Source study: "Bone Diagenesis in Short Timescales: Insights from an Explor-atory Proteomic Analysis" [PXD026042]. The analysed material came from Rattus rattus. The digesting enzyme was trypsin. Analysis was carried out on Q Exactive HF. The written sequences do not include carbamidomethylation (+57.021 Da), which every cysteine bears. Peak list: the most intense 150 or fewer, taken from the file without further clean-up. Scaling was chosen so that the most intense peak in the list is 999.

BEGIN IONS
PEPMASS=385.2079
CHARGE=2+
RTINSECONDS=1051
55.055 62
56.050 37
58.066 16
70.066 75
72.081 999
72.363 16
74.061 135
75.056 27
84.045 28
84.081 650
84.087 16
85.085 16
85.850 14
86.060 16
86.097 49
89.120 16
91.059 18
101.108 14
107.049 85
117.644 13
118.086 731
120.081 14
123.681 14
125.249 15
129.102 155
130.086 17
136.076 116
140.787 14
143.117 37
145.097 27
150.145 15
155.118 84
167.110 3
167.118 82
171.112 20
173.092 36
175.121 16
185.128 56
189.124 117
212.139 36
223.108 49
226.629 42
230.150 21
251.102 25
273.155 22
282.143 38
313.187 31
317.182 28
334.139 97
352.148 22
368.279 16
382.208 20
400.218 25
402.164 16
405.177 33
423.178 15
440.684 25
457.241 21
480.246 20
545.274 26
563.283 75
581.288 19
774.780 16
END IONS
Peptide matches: {"KTSYTAV": 0.95}
Molecular formula: C34H56N8O12
Monoisotopic mass: 768.4018 Da
Share of listed intensity explained: 71%
Bond coverage: 5 of 6
Source protein: Decorin (Dcn, Q01129)
Residues: 316-322
Order taken from the database: K1-T2
Annotated peaks: 72.081 immonium V, 74.061 immonium T, 84.081 immonium K-NH3, 85.085 immonium K-NH3+i, 101.108 a1, 118.086 y1, 136.076 immonium Y, 145.097 internal-TA-CO, 171.112 y2-H2O, 173.092 internal-TA, 189.124 y2, 212.139 b2-H2O, 223.108 internal-SY-CO, 230.150 b2, 251.102 internal-SY, 282.143 b5-H2O²⁺, 317.182 b3, 334.139 internal-TSY-H2O, 352.148 internal-TSY, 480.246 b4, 563.283 b5-H2O, 581.288 b5